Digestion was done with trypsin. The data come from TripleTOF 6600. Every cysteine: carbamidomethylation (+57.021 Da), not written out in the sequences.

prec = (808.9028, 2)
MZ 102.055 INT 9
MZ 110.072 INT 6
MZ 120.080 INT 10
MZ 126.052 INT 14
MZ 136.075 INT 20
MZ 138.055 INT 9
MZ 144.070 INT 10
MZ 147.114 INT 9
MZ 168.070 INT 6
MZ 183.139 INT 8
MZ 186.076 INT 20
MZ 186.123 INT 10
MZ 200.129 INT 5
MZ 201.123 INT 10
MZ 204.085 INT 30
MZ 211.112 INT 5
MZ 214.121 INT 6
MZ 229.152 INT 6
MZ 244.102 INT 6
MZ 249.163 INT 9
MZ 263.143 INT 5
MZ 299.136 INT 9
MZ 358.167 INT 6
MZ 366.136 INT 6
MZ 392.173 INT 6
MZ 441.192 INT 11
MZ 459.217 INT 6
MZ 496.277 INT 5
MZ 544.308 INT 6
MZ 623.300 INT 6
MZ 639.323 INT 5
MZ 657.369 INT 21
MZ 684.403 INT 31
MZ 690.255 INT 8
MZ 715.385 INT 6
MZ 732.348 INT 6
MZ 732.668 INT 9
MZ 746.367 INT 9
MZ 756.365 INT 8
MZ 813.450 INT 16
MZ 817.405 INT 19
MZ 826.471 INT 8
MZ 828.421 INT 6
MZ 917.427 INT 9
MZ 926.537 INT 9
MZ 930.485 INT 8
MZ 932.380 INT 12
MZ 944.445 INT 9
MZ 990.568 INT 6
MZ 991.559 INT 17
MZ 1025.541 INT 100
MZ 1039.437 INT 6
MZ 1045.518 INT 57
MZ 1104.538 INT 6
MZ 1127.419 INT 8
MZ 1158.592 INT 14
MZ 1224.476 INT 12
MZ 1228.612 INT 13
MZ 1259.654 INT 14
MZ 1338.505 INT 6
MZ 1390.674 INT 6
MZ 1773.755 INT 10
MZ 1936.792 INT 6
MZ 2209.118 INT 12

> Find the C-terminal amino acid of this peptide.
K, that is, lysine.

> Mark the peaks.
a1 102.055, y1 147.114, a2 201.123, b2-H2O 211.112, b3 358.167, b4-H2O 441.192, b4 459.217, y7 746.367, y8 817.405, y9 930.485, y10 1045.518, y11 1158.592, y12 1259.654

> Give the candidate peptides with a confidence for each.
1) EVETIDIANDEVAAK (confidence 99%)